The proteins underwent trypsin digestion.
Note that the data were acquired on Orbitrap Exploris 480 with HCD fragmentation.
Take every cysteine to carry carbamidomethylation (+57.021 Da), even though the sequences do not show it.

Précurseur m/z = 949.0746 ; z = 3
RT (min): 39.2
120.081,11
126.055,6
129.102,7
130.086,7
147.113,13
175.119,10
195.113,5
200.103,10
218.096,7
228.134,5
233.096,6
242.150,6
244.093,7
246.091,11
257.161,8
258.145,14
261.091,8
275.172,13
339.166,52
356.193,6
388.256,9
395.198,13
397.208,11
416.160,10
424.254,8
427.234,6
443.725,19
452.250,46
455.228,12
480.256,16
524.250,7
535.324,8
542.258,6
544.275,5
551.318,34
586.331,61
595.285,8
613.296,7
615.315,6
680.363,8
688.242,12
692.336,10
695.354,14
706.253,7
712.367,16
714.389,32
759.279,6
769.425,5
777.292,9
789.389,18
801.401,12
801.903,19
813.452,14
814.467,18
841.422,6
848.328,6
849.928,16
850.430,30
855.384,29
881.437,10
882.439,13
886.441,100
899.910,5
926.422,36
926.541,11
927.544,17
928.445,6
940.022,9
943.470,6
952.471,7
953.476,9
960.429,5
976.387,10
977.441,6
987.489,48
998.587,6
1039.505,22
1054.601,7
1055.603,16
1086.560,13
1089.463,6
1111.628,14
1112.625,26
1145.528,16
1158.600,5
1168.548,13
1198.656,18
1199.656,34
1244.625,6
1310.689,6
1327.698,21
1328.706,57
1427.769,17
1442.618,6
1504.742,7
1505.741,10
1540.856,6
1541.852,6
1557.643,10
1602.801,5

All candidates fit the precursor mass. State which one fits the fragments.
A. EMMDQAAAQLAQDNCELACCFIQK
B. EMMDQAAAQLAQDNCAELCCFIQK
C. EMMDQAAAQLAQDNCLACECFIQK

Answer: A
Matched ions (b and y): 17 for A, 15 for B and 14 for C.

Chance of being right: 0.99
Interpreted peaks: {"147.113": "y1", "275.172": "y2", "388.256": "y3", "535.324": "y4", "695.354": "y5", "855.384": "y6", "926.422": "y7", "1039.505": "y8", "1168.548": "y9", "1442.618": "y11", "1557.643": "y12", "261.091": "b2", "706.253": "b6", "777.292": "b7", "848.328": "b8", "976.387": "b9", "1089.463": "b10", "129.102": "y1-18", "130.086": "y1-17", "257.161": "y2-18", "258.145": "y2-17", "688.242": "b6-18", "759.279": "b7-18", "233.096": "a2", "120.081": "imm F"}
Apparently also in the isolation window: NMTSPIADFPAPPPYSAVTPPPDAFSR [z=3] - y1 175.119, b2 246.091, y4 480.256, y5 595.285, y6 692.336, y7 789.389, y8 886.441, b9 977.441, y9 987.489, y10 1086.560, b11 1145.528, y12 1244.625, y14 1504.742